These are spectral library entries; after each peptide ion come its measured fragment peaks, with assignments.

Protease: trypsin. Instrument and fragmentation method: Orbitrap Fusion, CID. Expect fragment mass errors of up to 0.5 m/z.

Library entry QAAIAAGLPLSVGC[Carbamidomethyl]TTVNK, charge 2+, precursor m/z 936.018
BEGIN PEAKS
392.3 = 1104
438.3 = 952 "b5-NH3"
494.6 = 900
566.4 = 1599 "b7-NH3"
583.5 = 952
596.0 = 997
633.5 = 989
651.4 = 1010
661.7 = 859
696.4 = 2681 "b8"
697.5 = 997 "b8 isotope"
732.1 = 943
759.8 = 1740
776.5 = 859 "b9-NH3"
779.4 = 1986 "y7"
781.4 = 1068
787.5 = 1166
791.5 = 1306
798.9 = 877
832.2 = 1218
841.8 = 1255
847.9 = 1140
851.7 = 865
858.3 = 1199
871.8 = 942
873.2 = 1559
879.6 = 1110
882.8 = 4294
883.7 = 2732
884.5 = 1672
886.3 = 1213
899.6 = 865
900.7 = 1360
901.5 = 1882
903.6 = 1824
904.4 = 3347
905.1 = 1041
907.5 = 847
909.7 = 1609
914.7 = 1396
916.8 = 2255
918.9 = 5981
920.0 = 896
922.1 = 872
927.4 = 2507
965.8 = 1240
993.7 = 916 "b11"
1041.7 = 2095
1105.4 = 962
1162.5 = 1016
1175.6 = 10000 "y11"
1176.5 = 5542 "y11 isotope"
1177.6 = 1250
1178.9 = 974
1218.1 = 1284
1345.8 = 2610 "y13"
1346.9 = 1290 "y13 isotope"
1347.9 = 906
1358.7 = 1393
1416.8 = 1333 "y14"
1417.8 = 1218 "y14 isotope"
1487.8 = 1003 "y15"
1495.0 = 969
1521.8 = 908
END PEAKS
Chance of being right: 0.99